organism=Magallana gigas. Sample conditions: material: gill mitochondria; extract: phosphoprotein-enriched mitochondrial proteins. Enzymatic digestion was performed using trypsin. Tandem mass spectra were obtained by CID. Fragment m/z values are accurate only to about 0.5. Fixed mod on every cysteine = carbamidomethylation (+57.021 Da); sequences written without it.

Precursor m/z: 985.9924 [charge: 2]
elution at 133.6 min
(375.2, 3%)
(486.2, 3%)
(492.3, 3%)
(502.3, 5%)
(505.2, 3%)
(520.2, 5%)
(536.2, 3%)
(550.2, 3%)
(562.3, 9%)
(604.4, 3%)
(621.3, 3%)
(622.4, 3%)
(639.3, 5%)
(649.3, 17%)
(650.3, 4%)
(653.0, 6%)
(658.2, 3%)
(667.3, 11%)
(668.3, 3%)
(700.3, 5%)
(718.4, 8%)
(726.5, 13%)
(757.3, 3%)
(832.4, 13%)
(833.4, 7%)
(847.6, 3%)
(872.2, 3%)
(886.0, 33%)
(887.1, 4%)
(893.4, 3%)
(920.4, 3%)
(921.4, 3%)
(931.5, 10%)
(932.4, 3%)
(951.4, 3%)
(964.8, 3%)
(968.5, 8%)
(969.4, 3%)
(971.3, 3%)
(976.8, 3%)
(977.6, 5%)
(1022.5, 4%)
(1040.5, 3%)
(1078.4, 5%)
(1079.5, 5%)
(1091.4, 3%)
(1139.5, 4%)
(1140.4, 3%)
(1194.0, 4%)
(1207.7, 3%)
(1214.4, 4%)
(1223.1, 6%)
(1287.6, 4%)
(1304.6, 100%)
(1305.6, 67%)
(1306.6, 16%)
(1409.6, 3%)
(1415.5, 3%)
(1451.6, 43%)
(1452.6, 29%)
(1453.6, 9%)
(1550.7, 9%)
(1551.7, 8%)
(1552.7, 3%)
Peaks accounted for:
562.3 y4+
718.4 y6+ +GV
832.4 y7+ +N
931.5 y8+ +V
1078.4 y9+ +F
1207.7 y10+ +E
604.4 y10++
1304.6 y11+ +P
1451.6 y12+ +F
726.5 y12++
1550.7 y13+ +V
520.2 b5+
667.3 b6+ +F
893.4 b8+ +PE
1040.5 b9+ +F
1139.5 b10+ +V
1409.6 b13+ +NGV
700.3 y6-H2O+
1287.6 y11-NH3+
502.3 b5-H2O+
649.3 b6-H2O+
1022.5 b9-H2O+
492.3 a5+
639.3 a6+
650.3 b6-H2O+ 13C
668.3 b6+ 13C
833.4 y7+ 13C
932.4 y8+ 13C
1140.4 b10+ 13C
1305.6 y11+ 13C
1452.6 y12+ 13C
1551.7 y13+ 13C
Suggested sequence: YGSIVFPEFVNGVNCLR
ID confidence: 99%
Close rivals: nothing close
Elemental formula: C90H135N23O25S
Calculated mass: 1969.9720 Da
Error: -0.9 ppm
Cleavages seen: 9 of 16
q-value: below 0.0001
Precursor neutral mass: 1969.970 Da
Order taken from the database: Y1-I4, G12-V13, N14-R17